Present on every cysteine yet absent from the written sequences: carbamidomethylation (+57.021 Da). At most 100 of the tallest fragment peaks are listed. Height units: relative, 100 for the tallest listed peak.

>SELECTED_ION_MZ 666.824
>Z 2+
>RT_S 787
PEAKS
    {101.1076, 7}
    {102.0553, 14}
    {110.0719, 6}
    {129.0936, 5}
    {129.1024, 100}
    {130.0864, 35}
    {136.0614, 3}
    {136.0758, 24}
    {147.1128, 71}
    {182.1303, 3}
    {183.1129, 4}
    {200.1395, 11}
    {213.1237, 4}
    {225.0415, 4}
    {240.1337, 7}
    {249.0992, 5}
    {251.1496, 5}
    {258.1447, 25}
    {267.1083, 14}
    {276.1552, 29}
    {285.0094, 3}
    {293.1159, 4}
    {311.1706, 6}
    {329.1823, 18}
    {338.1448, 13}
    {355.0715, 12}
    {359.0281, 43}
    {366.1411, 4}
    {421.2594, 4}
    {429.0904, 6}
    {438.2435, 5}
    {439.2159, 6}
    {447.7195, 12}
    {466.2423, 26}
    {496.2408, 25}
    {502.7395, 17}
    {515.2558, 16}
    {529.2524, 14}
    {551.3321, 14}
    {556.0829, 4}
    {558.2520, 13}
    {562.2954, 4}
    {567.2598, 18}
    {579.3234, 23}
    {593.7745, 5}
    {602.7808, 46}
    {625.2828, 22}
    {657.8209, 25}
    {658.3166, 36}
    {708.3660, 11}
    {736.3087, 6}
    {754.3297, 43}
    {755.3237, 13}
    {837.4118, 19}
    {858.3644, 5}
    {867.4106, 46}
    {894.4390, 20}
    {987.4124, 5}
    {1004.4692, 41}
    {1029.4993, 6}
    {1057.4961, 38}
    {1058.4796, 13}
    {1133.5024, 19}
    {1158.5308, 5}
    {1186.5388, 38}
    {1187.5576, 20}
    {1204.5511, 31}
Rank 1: KAEHIEEGYEK (confidence 99%)
PTMs: none | Elemental formula: C58H89N15O21 | Bonds covered: 10 of 10 | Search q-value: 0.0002 | Measured neutral mass: 1331.633 Da
Peak identities:
- a1, 101.1076
- immonium E, 102.0553
- immonium H, 110.0719
- y1-H2O, 129.1024
- y1-NH3, 130.0864
- immonium Y, 136.0758
- y1, 147.1128
- b2-H2O, 182.1303
- b2-NH3, 183.1129
- b2, 200.1395
- int. EH-H2O, 249.0992
- int. HI, 251.1496
- y2-H2O, 258.1447
- int. EH, 267.1083
- y2, 276.1552
- int. YE, 293.1159
- b3-H2O, 311.1706
- b3, 329.1823
- int. AEH, 338.1448
- a4, 438.2435
- y3, 439.2159
- b8++, 447.7195
- b4, 466.2423
- y4, 496.2408
- y8++, 502.7395
- b9++, 529.2524
- a5, 551.3321
- y9-H2O++, 558.2520
- b5-NH3, 562.2954
- y9++, 567.2598
- b5, 579.3234
- b10++, 593.7745
- y10++, 602.7808
- y5, 625.2828
- p-H2O++, 657.8209
- p-NH3++, 658.3166
- b6, 708.3660
- y6-H2O, 736.3087
- y6, 754.3297
- b7, 837.4118
- y7, 867.4106
- b8, 894.4390
- y8, 1004.4692
- a9, 1029.4993
- b9, 1057.4961
- y9, 1133.5024
- b10, 1186.5388
- y10, 1204.5511

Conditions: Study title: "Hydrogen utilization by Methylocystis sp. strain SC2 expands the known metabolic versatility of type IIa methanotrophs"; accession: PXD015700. The sample originates from Methylocystis hydrogenophila. Recorded for this sample: strain: SC2; material: cells. The proteins had been digested by trypsin. Acquisition instrument: Q Exactive.